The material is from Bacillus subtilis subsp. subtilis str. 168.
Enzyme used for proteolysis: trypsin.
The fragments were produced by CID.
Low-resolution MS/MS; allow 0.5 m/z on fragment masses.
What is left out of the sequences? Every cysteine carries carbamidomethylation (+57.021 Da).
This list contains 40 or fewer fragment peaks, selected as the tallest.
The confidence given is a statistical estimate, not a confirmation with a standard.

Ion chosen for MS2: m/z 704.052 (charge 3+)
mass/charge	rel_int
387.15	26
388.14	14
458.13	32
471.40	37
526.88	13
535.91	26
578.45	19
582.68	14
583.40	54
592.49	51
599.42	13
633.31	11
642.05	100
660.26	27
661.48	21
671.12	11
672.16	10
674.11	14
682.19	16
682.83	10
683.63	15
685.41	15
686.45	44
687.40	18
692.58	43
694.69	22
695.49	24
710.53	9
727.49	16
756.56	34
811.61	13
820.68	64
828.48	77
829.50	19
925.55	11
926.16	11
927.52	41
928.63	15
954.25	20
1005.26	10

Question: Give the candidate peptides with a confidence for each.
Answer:
1. LHARSTGPYSLVTQQPLGGK (firm, 99%)

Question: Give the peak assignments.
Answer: y5 (471.40) | b10-H2O 2+ (526.88) | b10 2+ (535.91) | b11-H2O 2+ (583.40) | b11 2+ (592.49) | y6 (599.42) | b12 2+ (642.05) | b13-H2O 2+ (683.63) | b13 2+ (692.58) | y13 2+ (694.69) | a7 (695.49) | y7 (727.49) | b14 2+ (756.56) | b15 2+ (820.68) | y8 (828.48) | y8 M+1 (829.50) | b17 2+ (925.55) | y9 (927.52) | y9 M+1 (928.63) | b18 2+ (954.25)

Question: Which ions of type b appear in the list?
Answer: b10, b11, b12, b13, b14, b15, b17 and b18.

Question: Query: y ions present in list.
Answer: y5, y6, y7, y8, y9 and y13.

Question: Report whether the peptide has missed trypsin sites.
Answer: Cleavage was missed after R4, for a total of 1.